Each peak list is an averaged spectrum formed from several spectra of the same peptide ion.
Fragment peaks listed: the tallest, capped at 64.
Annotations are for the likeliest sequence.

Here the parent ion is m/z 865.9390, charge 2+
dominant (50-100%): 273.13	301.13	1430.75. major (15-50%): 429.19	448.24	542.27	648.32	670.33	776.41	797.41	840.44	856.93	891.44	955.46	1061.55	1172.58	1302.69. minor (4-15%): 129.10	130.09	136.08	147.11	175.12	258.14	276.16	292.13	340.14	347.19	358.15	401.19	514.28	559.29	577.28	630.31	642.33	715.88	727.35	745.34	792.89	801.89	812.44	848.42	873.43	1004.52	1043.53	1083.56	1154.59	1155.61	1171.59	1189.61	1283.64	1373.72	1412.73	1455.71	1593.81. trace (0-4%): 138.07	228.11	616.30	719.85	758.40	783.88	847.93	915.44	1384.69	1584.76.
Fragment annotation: y1 (147.11), y2 (276.16), y3 (347.19), y4 (448.24), y5 (577.28), y6 (648.32), y7 (776.41), y8 (891.44), y9 (1004.52), y10 (1061.55), y11 (1189.61), y12 (1302.69), y13 (1373.72), y14 (1430.75), y14^2 (715.88), y15 (1593.81), y15^2 (797.41), b2 (301.13), b3 (358.15), b4 (429.19), b5 (542.27), b6 (670.33), b7 (727.35), b8 (840.44), b9 (955.46), b10 (1083.56), b11 (1154.59), b12 (1283.64), b13 (1384.69), b14 (1455.71), b15 (1584.76), b15^2 (792.89), y1-H2O (129.10), y1-NH3 (130.09), y2-H2O (258.14), y6-H2O (630.31), y7-H2O (758.40), y8-H2O (873.43), y11-H2O (1171.59), y11-NH3 (1172.58), y14-H2O (1412.73), b3-H2O (340.14), b14-NH3^2 (719.85), b15-H2O^2 (783.88), a2 (273.13), a4 (401.19), a5 (514.28), a6 (642.33), a8 (812.44), prec-H2O^2 (856.93), internal-YGA (292.13), immonium Y (136.08), b11 isotope (1155.61)
Proposed peptide: HYGALQGLN[Deamidated]KAETAEK
Confidence in the match: 99%
Modifications: deamidation on N9
Share of listed intensity explained: 94%
Cleavages seen: 15 of 15
From protein: 2,3-bisphosphoglycerate-dependent phosphoglycerate mutase (gpmA, P62707)
Protein's organism: Escherichia coli

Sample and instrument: Sample source (organism): Escherichia coli. Precursor fragmentation: HCD.